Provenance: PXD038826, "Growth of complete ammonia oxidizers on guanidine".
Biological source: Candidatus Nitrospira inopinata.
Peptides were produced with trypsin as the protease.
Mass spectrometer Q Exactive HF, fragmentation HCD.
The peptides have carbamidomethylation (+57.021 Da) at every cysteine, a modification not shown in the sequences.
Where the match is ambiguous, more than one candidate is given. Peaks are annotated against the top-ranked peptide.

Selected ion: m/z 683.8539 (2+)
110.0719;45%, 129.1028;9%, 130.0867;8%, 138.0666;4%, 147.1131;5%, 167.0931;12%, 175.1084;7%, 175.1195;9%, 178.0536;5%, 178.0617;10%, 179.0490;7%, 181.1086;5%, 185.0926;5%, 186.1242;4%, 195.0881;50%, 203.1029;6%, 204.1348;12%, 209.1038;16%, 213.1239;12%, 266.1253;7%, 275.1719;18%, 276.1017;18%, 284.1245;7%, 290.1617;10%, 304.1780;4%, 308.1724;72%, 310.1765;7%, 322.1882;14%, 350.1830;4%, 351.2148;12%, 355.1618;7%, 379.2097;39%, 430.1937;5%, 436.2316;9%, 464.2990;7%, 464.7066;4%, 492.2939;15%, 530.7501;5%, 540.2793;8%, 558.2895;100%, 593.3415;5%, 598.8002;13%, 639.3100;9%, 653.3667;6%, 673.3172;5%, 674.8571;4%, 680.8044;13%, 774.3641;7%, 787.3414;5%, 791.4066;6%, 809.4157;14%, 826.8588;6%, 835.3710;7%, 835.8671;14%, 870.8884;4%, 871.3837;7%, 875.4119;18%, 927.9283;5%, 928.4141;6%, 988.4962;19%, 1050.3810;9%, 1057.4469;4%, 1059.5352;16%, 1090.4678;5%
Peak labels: 147.11 y1 +K | 204.13 y2 +G | 275.17 y3 +A | 558.29 y6 +PGE | 673.32 y7 +D | 774.36 y8 +T | 875.41 y9 +T | 988.50 y10 +L | 1059.54 y11 +A | 598.80 y12^2 +H | 308.17 b3 +LGH | 379.21 b4 +A | 492.29 b5 +L | 593.34 b6 +T | 809.42 b8 +TD | 129.10 y1-H2O | 130.09 y1-NH3 | 186.12 y2-H2O | 540.28 y6-H2O | 290.16 b3-H2O | 791.41 b8-H2O | 351.21 a4 | 464.30 a5 | 167.09 internal GH-CO | 175.11 internal TT-CO | 181.11 internal HA-CO | 185.09 internal TT-H2O | 195.09 internal GH | 203.10 internal TT | 209.10 internal HA | 266.13 internal GHA | 284.12 internal PGE | 322.19 internal HAL | 355.16 internal PGEA | 110.07 H immonium
Plausible peptides:
1) LGHALTTDPGEAGK | 99%
Modified residues: none
Chemical formula: C58H95N17O21
Error: +3.2 ppm
Matched intensity: 74%
Bond coverage: 10 of 13
Species: Candidatus Nitrospira
Neutral mass: 1365.693 Da